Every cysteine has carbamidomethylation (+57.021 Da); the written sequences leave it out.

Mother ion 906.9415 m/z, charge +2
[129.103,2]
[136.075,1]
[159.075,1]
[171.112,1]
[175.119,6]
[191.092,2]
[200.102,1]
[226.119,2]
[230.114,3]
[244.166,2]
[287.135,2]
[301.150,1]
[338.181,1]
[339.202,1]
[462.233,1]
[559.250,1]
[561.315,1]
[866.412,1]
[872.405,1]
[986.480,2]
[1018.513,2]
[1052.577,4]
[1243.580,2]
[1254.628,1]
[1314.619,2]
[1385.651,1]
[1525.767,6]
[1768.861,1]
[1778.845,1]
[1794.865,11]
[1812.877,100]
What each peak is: 175.119 is y_1 +R, 561.315 is y_4 +SWL, 1018.513 is y_8, 1254.628 is y_10 +VH, 1525.767 is y_12 +RD, 559.250 is b_5, 866.412 is b_8 +VHA, 1812.877 is parent
Assignment: ATDRDVHAWAESWLR
Match confidence: strong, 90%
Modifications: none
Monoisotopic mass: 1811.8703 Da
Precursor mass error: -1.0 ppm

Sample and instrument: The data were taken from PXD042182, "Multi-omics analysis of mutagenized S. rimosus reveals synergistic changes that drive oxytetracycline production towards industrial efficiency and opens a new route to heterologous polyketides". organism=Streptomyces rimosus subsp. rimosus. Multi-omics comparison of wild-type Streptomyces rimosus with a classical-mutagenesis oxytetracycline hyperproducer, and a derivative in which the oxytetracycline cluster was deleted, grown in mannitol minimal medium. Label-free proteomes were taken during the oxytetracycline production phase (24 h) in biological triplicates. The runs here are MaxQuant peak-list partitions that each contain spectra from all samples. Cleavage enzyme: trypsin. Spectra were acquired on Q Exactive HF. Peaks come from MaxQuant's processed lists, in which most multiply charged fragments are given as 1+.